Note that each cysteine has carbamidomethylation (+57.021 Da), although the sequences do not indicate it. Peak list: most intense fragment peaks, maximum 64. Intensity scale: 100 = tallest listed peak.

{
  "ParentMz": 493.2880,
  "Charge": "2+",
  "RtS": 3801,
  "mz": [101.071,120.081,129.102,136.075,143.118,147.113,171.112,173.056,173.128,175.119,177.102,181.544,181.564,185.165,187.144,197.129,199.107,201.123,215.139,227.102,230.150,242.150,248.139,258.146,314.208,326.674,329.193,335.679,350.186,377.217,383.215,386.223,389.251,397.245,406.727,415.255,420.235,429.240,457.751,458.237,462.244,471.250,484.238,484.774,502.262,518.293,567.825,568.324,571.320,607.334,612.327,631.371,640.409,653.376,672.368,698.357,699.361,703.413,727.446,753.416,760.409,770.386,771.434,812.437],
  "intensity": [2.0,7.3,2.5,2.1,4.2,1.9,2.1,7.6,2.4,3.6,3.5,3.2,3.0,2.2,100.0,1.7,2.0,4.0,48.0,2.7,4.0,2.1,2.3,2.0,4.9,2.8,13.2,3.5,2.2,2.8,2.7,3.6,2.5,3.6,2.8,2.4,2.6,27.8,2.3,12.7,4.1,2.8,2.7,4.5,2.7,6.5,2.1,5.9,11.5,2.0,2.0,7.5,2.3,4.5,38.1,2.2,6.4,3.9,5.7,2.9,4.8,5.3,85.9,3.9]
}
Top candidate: TIVTIEGPR (confidence 99%)
Modified residues: none
Chemical formula: C43H76N12O14
Calculated monoisotopic mass: 984.5604 Da
Precursor mass error: +1.1 ppm
Backbone bonds with an ion: 6 of 8
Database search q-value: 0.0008
Precursor neutral mass: 984.561 Da
Cleavage: one end was not made by the enzyme
Order taken from the database: T1-I2, G7-P8
Annotated peaks: 175.119: y1 | 329.193: y3 | 458.237: y4 | 571.320: y5 | 672.368: y6 | 771.434: y7 | 386.223: y7^2+ | 215.139: b2 | 314.208: b3 | 415.255: b4 | 377.217: y7-H2O^2+ | 197.129: b2-H2O | 397.245: b4-H2O | 187.144: a2 | 484.774: prec-NH3^2+ | 173.128: int(VT-CO) | 201.123: int(VT)

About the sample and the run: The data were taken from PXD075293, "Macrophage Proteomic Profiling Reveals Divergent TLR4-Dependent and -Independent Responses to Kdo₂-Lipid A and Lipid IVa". The sample comes from Mus musculus. Immortalized mouse bone-marrow-derived macrophages were stimulated with hexa-acylated Kdo2-lipid A or tetra-acylated lipid IVa extracellularly, by transfection, or by Pam3CSK4 priming followed by transfection (non-canonical inflammasome stimulation), and profiled by label-free proteomics. These runs are a pilot comparing acyloxyacyl hydrolase (AOAH) knockout and wild-type macrophages under double stimulation with Kdo2-lipid A. Experimental condition: strain: immortalized bone-marrow-derived macrophages (iBMDM); material: cells; genotype: wild type; treatment: Pam3CSK4 priming then transfected Kdo2-lipid A (double stimulation); time: 6 h priming then 24 h transfection. The protein sample was treated with trypsin for digestion. Measured on LTQ Orbitrap Elite (HCD).